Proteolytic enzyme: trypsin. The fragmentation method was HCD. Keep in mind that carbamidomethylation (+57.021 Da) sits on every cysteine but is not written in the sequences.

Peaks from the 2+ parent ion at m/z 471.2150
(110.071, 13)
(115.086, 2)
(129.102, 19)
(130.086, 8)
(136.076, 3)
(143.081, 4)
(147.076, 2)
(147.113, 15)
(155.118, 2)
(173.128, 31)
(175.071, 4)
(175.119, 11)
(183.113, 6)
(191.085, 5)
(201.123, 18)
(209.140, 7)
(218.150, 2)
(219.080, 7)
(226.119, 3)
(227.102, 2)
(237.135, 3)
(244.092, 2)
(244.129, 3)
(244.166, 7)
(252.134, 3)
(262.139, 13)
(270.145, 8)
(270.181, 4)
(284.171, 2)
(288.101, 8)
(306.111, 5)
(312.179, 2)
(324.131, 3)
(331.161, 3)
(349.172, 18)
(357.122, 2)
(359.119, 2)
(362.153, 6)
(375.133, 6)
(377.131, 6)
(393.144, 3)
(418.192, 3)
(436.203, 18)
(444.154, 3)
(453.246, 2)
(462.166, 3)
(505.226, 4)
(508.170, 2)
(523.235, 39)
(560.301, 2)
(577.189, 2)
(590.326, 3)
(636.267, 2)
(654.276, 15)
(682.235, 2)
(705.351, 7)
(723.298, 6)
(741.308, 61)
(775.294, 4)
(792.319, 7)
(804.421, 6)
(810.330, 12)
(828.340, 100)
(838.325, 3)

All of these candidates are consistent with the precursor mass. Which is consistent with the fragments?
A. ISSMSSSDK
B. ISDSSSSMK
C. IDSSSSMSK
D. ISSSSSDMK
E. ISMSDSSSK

A
b and y ions matched in the spectrum: 9 for A, 4 for B, 2 for C, 5 for D and 5 for E.

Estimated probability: 99%
Identified fragments: 129.102 [y1-H2O] | 130.086 [y1-NH3] | 147.076 [int SS-CO] | 147.113 [y1] | 173.128 [a2] | 175.071 [int SS] | 183.113 [b2-H2O] | 191.085 [int SM-CO] | 201.123 [b2] | 219.080 [int SM] | 244.129 [y2-H2O] | 262.139 [y2] | 270.145 [b3-H2O] | 288.101 [int SSM-H2O] | 306.111 [int SSM] | 331.161 [y3-H2O] | 349.172 [y3] | 362.153 [y7-H2O²⁺] | 377.131 [int SSSD] | 393.144 [int SSMS] | 418.192 [y4-H2O] | 436.203 [y4] | 505.226 [y5-H2O] | 523.235 [y5] | 636.267 [y6-H2O] | 654.276 [y6] | 723.298 [y7-H2O] | 741.308 [y7] | 810.330 [y8-H2O] | 828.340 [y8]